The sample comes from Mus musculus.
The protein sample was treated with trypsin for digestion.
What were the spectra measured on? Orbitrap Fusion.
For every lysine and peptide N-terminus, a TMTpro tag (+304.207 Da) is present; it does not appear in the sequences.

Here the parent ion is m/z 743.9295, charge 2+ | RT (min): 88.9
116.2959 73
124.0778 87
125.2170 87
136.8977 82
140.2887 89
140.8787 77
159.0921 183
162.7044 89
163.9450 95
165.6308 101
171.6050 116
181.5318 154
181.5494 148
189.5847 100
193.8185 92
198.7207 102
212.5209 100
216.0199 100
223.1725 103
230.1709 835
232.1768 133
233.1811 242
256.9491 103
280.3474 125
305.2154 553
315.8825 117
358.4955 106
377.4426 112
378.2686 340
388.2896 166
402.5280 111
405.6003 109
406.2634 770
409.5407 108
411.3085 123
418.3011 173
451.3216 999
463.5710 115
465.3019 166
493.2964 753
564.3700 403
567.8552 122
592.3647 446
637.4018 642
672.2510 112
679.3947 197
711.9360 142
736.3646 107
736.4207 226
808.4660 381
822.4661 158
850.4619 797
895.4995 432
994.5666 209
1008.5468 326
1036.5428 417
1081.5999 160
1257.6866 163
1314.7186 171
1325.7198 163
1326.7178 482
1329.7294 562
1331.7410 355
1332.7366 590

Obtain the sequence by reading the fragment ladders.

The uncharged mass of the precursor at m/z 743.9295 (2+) is 1485.844 Da.

Stepping through the y ions from the C-terminus, beginning from water plus a proton (19.018):
y1 451.3216: +432.3038 = K(+304.21)
y2 637.4018: +186.0802 = W
y4 808.4660: +171.0642 = tentatively G + N, order unknown
y5 895.4995: +87.0335 = S
y6 994.5666: +99.0671 = V
y7 1081.5999: +87.0333 = S
Gap from the last y ion to MH+: 405.25 = T with the terminal +304.21

b ions in order from the N-terminus, measured from a proton (1.007):
b1 406.2634: +405.2561 = T with the terminal +304.21
b2 493.2964: +87.0330 = S
b3 592.3647: +99.0683 = V
b4 679.3947: +87.0300 = S
b5 736.4207: +57.0260 = G
b6 850.4619: +114.0412 = N
b7 1036.5428: +186.0809 = W
Delta mass, final b ion to full peptide (MH+ minus water): 432.30 = K(+304.21)

TSVSGNWK, calculated mass 1485.844 Da, is the peptide that was matched.

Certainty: 0.99
Annotated peaks:
  159.0921 W immonium
  305.2154 tag ion
  378.2686 a1
  406.2634 b1
  451.3216 y1
  465.3019 a2
  493.2964 b2
  564.3700 a3
  592.3647 b3
  637.4018 y2
  679.3947 b4
  736.4207 b5
  808.4660 y4
  822.4661 a6
  850.4619 b6
  895.4995 y5
  994.5666 y6
  1008.5468 a7
  1036.5428 b7
  1081.5999 y7